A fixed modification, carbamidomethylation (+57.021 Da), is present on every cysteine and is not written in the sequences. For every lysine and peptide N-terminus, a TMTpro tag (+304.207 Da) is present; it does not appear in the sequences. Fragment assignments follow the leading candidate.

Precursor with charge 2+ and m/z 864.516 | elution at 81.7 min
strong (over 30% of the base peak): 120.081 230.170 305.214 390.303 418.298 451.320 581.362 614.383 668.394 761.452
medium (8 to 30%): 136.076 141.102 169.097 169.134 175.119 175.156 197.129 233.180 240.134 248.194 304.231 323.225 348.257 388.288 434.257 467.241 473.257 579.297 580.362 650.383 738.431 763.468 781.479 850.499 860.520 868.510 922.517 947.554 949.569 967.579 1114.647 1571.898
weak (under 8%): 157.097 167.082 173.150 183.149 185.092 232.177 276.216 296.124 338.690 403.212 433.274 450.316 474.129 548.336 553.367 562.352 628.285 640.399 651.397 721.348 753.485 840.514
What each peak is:
* 451.320 = y1
* 614.383 = y2
* 761.452 = y3
* 860.520 = y4
* 947.554 = y5
* 418.298 = b1
* 581.362 = b2
* 668.394 = b3
* 781.479 = b4
* 868.510 = b5
* 967.579 = b6
* 1114.647 = b7
* 650.383 = b3-H2O
* 763.468 = b4-H2O
* 850.499 = b5-H2O
* 949.569 = b6-H2O
* 390.303 = a1
* 553.367 = a2
* 640.399 = a3
* 753.485 = a4
* 840.514 = a5
* 120.081 = imm. F
* 136.076 = imm. Y
* 305.214 = whole tag
Possible identities:
* LYSLSVFYK, probability 0.99
Modified residues: only the fixed ones; Molecular formula: C72[13C]14H132N12[15N]4O20; Calculated mass: 1727.0155 Da; Intensity explained: 64%; Backbone bonds with an ion: 8 of 8; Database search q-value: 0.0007; Observed mass: 1727.017 Da

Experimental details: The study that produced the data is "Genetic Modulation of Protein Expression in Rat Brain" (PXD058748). The specimen is from Rattus norvegicus. Recorded for this sample: material: whole brain. Digestion enzyme: trypsin. Spectra from Orbitrap Fusion, fragmentation method HCD.